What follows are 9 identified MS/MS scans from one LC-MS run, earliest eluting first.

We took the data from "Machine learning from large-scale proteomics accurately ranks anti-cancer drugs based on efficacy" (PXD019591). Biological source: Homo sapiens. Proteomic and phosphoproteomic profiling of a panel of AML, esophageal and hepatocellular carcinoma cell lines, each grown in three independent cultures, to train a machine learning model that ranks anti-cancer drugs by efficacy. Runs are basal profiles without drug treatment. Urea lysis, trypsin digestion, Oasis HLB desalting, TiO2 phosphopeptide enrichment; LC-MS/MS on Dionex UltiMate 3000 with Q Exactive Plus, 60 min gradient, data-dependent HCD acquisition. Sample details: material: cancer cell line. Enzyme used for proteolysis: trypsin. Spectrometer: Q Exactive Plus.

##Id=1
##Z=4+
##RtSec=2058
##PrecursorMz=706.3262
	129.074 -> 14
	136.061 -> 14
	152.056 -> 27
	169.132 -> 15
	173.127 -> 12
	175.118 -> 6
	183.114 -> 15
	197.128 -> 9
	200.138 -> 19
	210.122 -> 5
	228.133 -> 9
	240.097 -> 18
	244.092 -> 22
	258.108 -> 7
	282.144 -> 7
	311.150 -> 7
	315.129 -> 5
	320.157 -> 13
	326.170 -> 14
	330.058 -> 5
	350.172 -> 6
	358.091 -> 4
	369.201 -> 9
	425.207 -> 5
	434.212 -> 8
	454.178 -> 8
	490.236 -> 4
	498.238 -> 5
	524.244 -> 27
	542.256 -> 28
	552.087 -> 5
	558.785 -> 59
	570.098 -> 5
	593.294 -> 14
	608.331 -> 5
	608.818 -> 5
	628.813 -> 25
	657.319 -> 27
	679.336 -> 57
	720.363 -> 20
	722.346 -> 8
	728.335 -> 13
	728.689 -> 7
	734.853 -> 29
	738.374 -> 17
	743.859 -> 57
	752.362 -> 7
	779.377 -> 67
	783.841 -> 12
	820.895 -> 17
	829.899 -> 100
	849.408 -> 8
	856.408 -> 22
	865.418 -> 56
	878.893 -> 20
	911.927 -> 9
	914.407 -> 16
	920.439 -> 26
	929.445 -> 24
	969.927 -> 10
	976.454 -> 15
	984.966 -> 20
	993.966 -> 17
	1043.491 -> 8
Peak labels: 175.12 -> y(1) | 369.20 -> y(3) | 498.24 -> y(4) | 920.44 -> y(7) | 558.79 -> y(9)++ | 728.34 -> y(12)++ | 878.89 -> y(15)++ | 914.41 -> y(16)++ | 228.13 -> b(2) | 542.26 -> b(6) | 738.37 -> b(8) | 593.29 -> y(10)-H3PO4++ | 628.81 -> y(11)-H3PO4++ | 679.34 -> y(12)-H3PO4++ | 743.86 -> y(13)-H3PO4++ | 783.84 -> y(13)-H2O++ | 779.38 -> y(14)-H3PO4++ | 829.90 -> y(15)-H3PO4++ | 865.42 -> y(16)-H3PO4++ | 929.45 -> y(17)-H3PO4++ | 969.93 -> y(17)-NH3++ | 993.97 -> y(18)-H3PO4++ | 1043.49 -> y(19)-H3PO4++ | 210.12 -> b(2)-H2O | 282.14 -> b(3)-NH3 | 524.24 -> b(6)-H2O | 720.36 -> b(8)-H2O | 849.41 -> b(9)-H2O | 200.14 -> a(2) | 169.13 -> int. PV-CO | 197.13 -> int. PV | 240.10 -> int. EQ-H2O | 244.09 -> int. AGD | 258.11 -> int. EQ | 315.13 -> int. AGDA | 326.17 -> int. PVE
ID: QVAGDAPVEQATAETAS[+79.9663]PVHREEHGR
Probability: 0.99
Could also be: none close
Mods: phosphorylation on S17
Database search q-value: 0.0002
Order taken from the database: Q1-V2, A3-A6, P7-V8, E9-Q10, T12-E14, T15-S17, P18-V19, H20-E22, H24-G25

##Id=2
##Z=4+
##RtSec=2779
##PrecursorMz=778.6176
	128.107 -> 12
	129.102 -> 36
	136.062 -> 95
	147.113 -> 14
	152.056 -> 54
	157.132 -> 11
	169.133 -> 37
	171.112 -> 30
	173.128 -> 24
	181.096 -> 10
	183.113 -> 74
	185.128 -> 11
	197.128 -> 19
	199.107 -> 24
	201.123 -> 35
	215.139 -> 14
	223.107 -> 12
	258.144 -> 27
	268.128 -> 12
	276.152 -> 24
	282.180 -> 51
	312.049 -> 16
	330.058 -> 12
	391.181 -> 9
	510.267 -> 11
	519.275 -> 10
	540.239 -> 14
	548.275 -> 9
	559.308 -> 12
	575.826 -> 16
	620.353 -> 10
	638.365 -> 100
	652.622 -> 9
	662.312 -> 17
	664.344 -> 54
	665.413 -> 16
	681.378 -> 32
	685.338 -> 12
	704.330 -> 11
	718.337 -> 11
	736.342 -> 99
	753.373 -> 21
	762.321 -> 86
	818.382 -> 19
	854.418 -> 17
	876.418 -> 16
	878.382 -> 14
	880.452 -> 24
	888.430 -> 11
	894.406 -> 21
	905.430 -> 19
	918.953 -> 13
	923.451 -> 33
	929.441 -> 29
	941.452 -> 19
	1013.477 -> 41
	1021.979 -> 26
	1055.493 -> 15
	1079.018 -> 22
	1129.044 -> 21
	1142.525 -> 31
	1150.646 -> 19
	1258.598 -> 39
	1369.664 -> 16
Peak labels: 147.11 -> y(1) | 276.15 -> y(2) | 391.18 -> y(3) | 519.28 -> y(4) | 753.37 -> y(6) | 854.42 -> y(7) | 941.45 -> y(8) | 1055.49 -> y(9) | 1142.53 -> y(10) | 1369.66 -> y(12) | 685.34 -> y(12)++ | 818.38 -> y(14)++ | 923.45 -> y(16)++ | 201.12 -> b(2) | 129.10 -> y(1)-H2O | 258.14 -> y(2)-H2O | 736.34 -> y(6)-NH3 | 1079.02 -> y(19)-H3PO4++ | 1258.60 -> y(23)-H3PO4++ | 183.11 -> b(2)-H2O | 282.18 -> b(3)-H2O | 173.13 -> a(2)
ID: VTVPTSGNTIES[+79.9663]PLHENISNSTSFKDEK
Probability: 0.90
Could also be: none close
Mods: phosphorylation on S12
Order taken from the database: V1-T2, V3-S12, P13-L14, H15-E16, N17-I18, S23-F24

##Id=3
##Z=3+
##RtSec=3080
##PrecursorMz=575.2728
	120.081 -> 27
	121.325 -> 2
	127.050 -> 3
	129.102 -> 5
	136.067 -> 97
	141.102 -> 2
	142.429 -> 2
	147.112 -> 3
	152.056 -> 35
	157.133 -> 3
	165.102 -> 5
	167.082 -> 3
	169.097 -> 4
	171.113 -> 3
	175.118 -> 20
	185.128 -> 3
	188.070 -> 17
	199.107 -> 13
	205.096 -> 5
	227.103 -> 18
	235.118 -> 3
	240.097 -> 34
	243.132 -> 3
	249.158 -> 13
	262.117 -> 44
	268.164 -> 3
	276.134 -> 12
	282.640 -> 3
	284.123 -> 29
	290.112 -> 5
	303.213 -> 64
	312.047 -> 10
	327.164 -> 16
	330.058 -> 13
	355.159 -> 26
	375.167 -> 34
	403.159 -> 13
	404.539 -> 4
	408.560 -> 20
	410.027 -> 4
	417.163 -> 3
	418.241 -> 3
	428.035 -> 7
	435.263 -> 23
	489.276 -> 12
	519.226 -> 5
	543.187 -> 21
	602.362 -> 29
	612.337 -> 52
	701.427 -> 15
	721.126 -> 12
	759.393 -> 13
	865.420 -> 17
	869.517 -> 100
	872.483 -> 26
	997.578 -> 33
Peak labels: 175.12 -> y(1) | 303.21 -> y(2) | 418.24 -> y(3) | 489.28 -> y(4) | 602.36 -> y(5) | 701.43 -> y(6) | 869.52 -> y(8) | 435.26 -> y(8)++ | 997.58 -> y(10) | 612.34 -> y(12)++ | 240.10 -> b(3)-H3PO4 | 403.16 -> b(4)-H3PO4 | 141.10 -> int. AP-CO | 157.13 -> int. LA-CO | 169.10 -> int. AP | 171.11 -> int. AV | 185.13 -> int. LA | 199.11 -> int. PE-CO | 227.10 -> int. PE | 268.16 -> int. PAV | 284.12 -> int. PEG | 355.16 -> int. PEGA
ID: [+42.0106]-AGS[+79.9663]YPEGAPAVLADKR
Probability: 0.95
Could also be: none close
Mods: acetylation on the N-terminus and phosphorylation on S3
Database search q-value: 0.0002
Order taken from the database: A1-Y4, P5-E6, G7-A8, P9-A10

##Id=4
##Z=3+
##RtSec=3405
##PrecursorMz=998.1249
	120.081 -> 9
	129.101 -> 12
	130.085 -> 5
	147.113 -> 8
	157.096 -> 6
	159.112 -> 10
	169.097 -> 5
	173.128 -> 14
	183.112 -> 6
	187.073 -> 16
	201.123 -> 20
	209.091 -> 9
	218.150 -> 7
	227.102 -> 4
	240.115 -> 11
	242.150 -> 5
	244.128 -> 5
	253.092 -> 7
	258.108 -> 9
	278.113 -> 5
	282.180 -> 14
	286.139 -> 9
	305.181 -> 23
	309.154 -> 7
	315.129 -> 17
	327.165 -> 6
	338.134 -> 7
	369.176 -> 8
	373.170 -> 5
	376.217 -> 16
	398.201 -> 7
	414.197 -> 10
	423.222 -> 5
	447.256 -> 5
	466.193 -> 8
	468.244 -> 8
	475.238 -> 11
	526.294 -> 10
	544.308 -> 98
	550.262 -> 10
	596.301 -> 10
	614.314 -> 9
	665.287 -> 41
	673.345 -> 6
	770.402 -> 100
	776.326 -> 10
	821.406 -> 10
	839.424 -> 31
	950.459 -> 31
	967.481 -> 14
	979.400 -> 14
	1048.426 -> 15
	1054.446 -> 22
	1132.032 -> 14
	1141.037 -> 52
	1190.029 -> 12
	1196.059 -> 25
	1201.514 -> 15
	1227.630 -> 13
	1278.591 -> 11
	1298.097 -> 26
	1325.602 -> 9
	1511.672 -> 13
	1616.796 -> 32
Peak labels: 147.11 -> y(1) | 218.15 -> y(2) | 305.18 -> y(3) | 376.22 -> y(4) | 447.26 -> y(5) | 544.31 -> y(6) | 673.35 -> y(7) | 770.40 -> y(8) | 1325.60 -> y(12) | 1190.03 -> y(21)++ | 201.12 -> b(2) | 614.31 -> b(6) | 1278.59 -> b(12) | 129.10 -> y(1)-H2O | 130.09 -> y(1)-NH3 | 526.29 -> y(6)-H2O | 839.42 -> y(9)-H3PO4 | 967.48 -> y(10)-H3PO4 | 1048.43 -> y(10)-NH3 | 1227.63 -> y(12)-H3PO4 | 1616.80 -> y(15)-H3PO4 | 1141.04 -> y(21)-H3PO4++ | 1298.10 -> y(24)-H3PO4++ | 183.11 -> b(2)-H2O | 282.18 -> b(3)-H2O | 468.24 -> b(5)-H2O | 596.30 -> b(6)-H2O | 173.13 -> a(2) | 157.10 -> int. VG | 169.10 -> int. PA | 209.09 -> int. PE-H2O | 227.10 -> int. PE | 242.15 -> int. LQ | 244.13 -> int. SVG | 253.09 -> int. HD | 258.11 -> int. EQ | 286.14 -> int. VGE | 315.13 -> int. GEQ | 327.17 -> int. PAAS | 369.18 -> int. EPAA | 373.17 -> int. SVGE | 398.20 -> int. PAASA | 414.20 -> int. VGEQ | 550.26 -> int. PDVTH | 665.29 -> int. PDVTHD | 120.08 -> imm(F)
ID: LSVGEQPDVTHDPYEFLQS[+79.9663]PEPAASAK
Probability: 0.99
Could also be: none close
Mods: phosphorylation on S19
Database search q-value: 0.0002
Order taken from the database: L1-S2, V3-Q6, P7-D12, P13-E15, F16-S19

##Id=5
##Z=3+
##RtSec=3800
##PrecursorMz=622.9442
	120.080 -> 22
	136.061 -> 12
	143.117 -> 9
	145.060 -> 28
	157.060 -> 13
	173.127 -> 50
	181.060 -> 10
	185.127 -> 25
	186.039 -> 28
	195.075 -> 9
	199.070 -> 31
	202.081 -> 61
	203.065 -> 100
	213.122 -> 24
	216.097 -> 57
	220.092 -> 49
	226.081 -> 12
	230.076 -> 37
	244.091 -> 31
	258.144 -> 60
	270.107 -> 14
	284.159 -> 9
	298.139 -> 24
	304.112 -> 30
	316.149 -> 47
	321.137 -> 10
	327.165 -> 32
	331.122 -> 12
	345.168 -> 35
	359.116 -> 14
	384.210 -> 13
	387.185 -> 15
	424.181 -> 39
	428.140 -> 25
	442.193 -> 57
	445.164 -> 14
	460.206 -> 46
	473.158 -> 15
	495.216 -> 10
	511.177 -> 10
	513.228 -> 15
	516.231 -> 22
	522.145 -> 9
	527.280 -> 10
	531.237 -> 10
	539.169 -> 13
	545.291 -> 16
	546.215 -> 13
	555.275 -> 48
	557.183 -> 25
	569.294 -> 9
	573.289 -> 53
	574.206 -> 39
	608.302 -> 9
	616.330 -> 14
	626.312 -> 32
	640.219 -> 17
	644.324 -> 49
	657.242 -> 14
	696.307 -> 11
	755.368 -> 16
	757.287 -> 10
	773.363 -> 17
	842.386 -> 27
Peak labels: 220.09 -> y(2) | 321.14 -> y(3) | 145.06 -> b(2) | 258.14 -> b(3) | 460.21 -> b(5) | 573.29 -> b(6) | 644.32 -> b(7) | 773.36 -> b(8) | 202.08 -> y(2)-H2O | 203.07 -> y(2)-NH3 | 304.11 -> y(3)-NH3 | 546.22 -> y(5)-H2O | 327.17 -> b(4)-H2O | 442.19 -> b(5)-H2O | 555.28 -> b(6)-H2O | 626.31 -> b(7)-H2O | 842.39 -> b(9)-H2O | 545.29 -> a(6) | 616.33 -> a(7) | 185.13 -> int. LA | 216.10 -> int. TN | 226.08 -> int. NE-H2O | 230.08 -> int. ND | 244.09 -> int. NE | 298.14 -> int. LSD-H2O | 316.15 -> int. LSD | 331.12 -> int. TND | 359.12 -> int. DNE | 387.19 -> int. SDLA | 445.16 -> int. TNDN | 473.16 -> int. NDNE
ID: SGLSDLAESLTNDNETNS
Probability: 0.90
Could also be: none close
Mods: none
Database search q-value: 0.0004
Order taken from the database: S1-G2, S4-D5, S9-E15, N17-S18

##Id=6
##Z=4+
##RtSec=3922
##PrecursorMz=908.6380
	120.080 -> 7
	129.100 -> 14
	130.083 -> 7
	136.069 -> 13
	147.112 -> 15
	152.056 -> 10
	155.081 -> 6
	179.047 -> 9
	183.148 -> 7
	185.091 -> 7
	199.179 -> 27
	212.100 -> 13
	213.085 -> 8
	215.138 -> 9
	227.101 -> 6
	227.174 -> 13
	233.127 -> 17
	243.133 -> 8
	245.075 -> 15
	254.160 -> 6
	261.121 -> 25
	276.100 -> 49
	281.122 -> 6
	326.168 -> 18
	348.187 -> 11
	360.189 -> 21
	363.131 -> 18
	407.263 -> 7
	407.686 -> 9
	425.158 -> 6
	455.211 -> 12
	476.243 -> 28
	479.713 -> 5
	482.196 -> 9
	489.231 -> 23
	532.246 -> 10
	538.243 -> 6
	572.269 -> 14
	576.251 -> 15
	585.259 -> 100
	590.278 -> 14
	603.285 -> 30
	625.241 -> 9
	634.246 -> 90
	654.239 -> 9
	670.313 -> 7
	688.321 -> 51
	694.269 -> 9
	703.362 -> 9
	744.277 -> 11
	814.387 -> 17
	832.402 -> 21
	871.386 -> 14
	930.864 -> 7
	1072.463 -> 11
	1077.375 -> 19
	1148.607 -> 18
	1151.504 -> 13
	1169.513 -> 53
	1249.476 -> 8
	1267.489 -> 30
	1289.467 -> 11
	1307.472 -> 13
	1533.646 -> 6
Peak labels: 147.11 -> y(1) | 348.19 -> y(4) | 476.24 -> y(6) | 688.32 -> y(8) | 1267.49 -> y(15) | 634.25 -> y(15)++ | 227.17 -> b(2) | 1533.65 -> b(13) | 129.10 -> y(1)-H2O | 670.31 -> y(8)-H2O | 407.69 -> y(10)-H3PO4++ | 871.39 -> y(11)-H3PO4 | 479.71 -> y(12)-H3PO4++ | 1072.46 -> y(14)-H3PO4 | 1169.51 -> y(15)-H3PO4 | 1249.48 -> y(15)-H2O | 585.26 -> y(15)-H3PO4++ | 625.24 -> y(15)-H2O++ | 199.18 -> a(2) | 155.08 -> int. PG | 185.09 -> int. PD-CO | 212.10 -> int. PGG | 213.09 -> int. PD | 215.14 -> int. TL | 227.10 -> int. EP | 233.13 -> int. PY-CO | 243.13 -> int. LE | 245.08 -> int. DE | 261.12 -> int. PY | 326.17 -> int. PLD | 360.19 -> int. PYV | 455.21 -> int. PLDE | 489.23 -> int. PYVE | 590.28 -> int. PYVET | 703.36 -> int. PYVETL
ID: LIPLDEEC[+57.0215]SMDETPYVETLEPGGSGGS[+79.9663]PDGAGGSK
Probability: 0.90
Could also be: none close
Mods: carbamidomethylation on C8 and phosphorylation on S27
Order taken from the database: P3-T13, P14-E20, P21-S27, P28-D29, G30-A31, G32-S34

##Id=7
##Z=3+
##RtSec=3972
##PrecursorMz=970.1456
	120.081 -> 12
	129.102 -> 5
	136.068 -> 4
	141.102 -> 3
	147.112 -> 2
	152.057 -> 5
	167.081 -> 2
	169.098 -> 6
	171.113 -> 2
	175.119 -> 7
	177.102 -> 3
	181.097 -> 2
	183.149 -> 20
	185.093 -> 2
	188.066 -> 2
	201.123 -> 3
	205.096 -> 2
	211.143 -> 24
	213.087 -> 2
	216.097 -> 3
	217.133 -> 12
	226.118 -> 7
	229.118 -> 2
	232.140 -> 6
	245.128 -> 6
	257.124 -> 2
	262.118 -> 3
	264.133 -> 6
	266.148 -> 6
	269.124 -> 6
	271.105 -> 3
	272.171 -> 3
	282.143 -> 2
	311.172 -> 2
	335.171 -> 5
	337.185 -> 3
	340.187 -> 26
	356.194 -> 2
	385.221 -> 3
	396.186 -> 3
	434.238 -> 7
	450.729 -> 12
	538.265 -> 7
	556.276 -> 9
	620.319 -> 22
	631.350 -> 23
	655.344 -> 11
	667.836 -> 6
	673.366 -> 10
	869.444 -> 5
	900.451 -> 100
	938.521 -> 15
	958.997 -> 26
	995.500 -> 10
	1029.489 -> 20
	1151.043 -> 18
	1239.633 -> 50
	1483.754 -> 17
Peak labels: 175.12 -> y(1) | 631.35 -> y(7) | 900.45 -> y(10) | 450.73 -> y(10)++ | 1029.49 -> y(11) | 1239.63 -> y(13) | 620.32 -> y(13)++ | 1483.75 -> y(15) | 959.00 -> y(20)++ | 229.12 -> b(2) | 556.28 -> b(7) | 655.34 -> b(8) | 282.14 -> b(3)-H2O | 396.19 -> b(5)-H2O | 538.27 -> b(7)-H2O | 201.12 -> a(2) | 141.10 -> int. PA-CO | 169.10 -> int. PA | 171.11 -> int. VA | 183.15 -> int. PL-CO | 211.14 -> int. PL | 217.13 -> int. PF-CO | 245.13 -> int. PF | 257.12 -> int. AGGA | 266.15 -> int. PPA | 337.19 -> int. PAPA | 340.19 -> int. PLE | 434.24 -> int. PPAPA | 120.08 -> imm(F)
ID: EVAGGAAVGLS[+79.9663]PPAPAPFPLEPGDAATAAAR
Probability: 0.90
Could also be: none close
Mods: phosphorylation on S11
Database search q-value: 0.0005
Order taken from the database: E1-V2, A3-A7, G9-S11, P12-A16, P17-F18, P19-L20, P22-D24, A25-A30

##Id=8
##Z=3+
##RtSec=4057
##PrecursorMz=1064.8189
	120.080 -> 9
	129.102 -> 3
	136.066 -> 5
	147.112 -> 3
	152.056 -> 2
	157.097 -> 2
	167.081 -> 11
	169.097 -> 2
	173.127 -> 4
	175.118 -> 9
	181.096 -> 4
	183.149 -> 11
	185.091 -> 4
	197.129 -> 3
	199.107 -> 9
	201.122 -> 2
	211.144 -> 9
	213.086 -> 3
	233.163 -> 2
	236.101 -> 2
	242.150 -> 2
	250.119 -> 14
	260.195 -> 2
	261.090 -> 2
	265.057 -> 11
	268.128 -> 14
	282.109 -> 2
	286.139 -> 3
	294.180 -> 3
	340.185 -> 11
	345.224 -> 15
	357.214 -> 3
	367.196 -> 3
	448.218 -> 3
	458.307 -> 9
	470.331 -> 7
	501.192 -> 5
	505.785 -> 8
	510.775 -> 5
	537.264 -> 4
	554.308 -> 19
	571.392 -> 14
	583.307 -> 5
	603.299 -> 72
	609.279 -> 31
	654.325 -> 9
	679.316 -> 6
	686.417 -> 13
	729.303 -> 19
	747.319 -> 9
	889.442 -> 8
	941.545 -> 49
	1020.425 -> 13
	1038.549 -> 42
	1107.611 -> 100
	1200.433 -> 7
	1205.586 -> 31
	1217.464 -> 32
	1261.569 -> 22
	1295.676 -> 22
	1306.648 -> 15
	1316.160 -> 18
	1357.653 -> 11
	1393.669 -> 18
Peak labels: 175.12 -> y(1) | 345.22 -> y(3) | 458.31 -> y(4) | 571.39 -> y(5) | 686.42 -> y(6) | 941.55 -> y(9) | 1205.59 -> y(11) | 603.30 -> y(11)++ | 1306.65 -> y(12) | 1393.67 -> y(13) | 889.44 -> y(17)++ | 213.09 -> b(2) | 501.19 -> b(5) | 729.30 -> b(7) | 1217.46 -> b(12) | 505.79 -> y(10)-H3PO4++ | 1107.61 -> y(11)-H3PO4 | 554.31 -> y(11)-H3PO4++ | 282.11 -> b(3)-H2O | 1200.43 -> b(12)-NH3 | 185.09 -> a(2) | 173.13 -> int. TV-CO | 181.10 -> int. PT-H2O | 199.11 -> int. PT | 201.12 -> int. TV | 261.09 -> int. ME | 265.06 -> int. PS[+79.9663] | 268.13 -> int. TPS-H2O | 286.14 -> int. TPS | 583.31 -> int. PTPSTV
ID: DPSSNDINGGMEPTPSTVSTPS[+79.9663]PSADLLGLR
Probability: 0.99
Could also be: none close
Mods: phosphorylation on S22
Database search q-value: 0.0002
Order taken from the database: D1-P2, S3-N5, D6-I7, N8-E12, P13-T14, P15-V18, P21-S22, P23-A25, G29-L30

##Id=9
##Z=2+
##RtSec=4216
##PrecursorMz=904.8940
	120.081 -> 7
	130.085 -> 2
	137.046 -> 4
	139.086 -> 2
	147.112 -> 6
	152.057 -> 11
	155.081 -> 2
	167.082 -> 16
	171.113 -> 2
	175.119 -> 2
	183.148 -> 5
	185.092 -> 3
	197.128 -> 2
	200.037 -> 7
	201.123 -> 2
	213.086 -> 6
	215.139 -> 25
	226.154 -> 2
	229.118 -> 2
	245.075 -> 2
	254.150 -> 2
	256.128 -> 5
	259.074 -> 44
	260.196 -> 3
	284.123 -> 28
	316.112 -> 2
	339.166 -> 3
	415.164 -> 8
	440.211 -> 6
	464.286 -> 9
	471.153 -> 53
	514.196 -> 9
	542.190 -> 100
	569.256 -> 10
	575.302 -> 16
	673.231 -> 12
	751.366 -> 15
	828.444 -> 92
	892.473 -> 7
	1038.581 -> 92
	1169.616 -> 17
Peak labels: 147.11 -> y(1) | 260.20 -> y(2) | 575.30 -> y(5) | 828.44 -> y(8) | 1038.58 -> y(10) | 1169.62 -> y(11) | 130.09 -> y(1)-NH3 | 259.07 -> b(2)-H3PO4 | 471.15 -> b(4)-H3PO4 | 542.19 -> b(5)-H3PO4 | 673.23 -> b(6)-H3PO4 | 155.08 -> int. PG | 185.09 -> int. PD-CO | 213.09 -> int. PD | 254.15 -> int. PGV | 284.12 -> int. PDA | 316.11 -> int. GEE | 415.16 -> int. PDAM | 440.21 -> int. PGVGE | 464.29 -> int. PLPGV | 569.26 -> int. PGVGEE
ID: [+42.0106]-S[+79.9663]M[+15.9949]PDAMPLPGVGEELK
Probability: 0.99
Could also be: none close
Mods: acetylation on the N-terminus, phosphorylation on S1 and oxidation on M2
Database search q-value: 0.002
Order taken from the database: S1-A5, P7-L8, P9-V11, G12-E14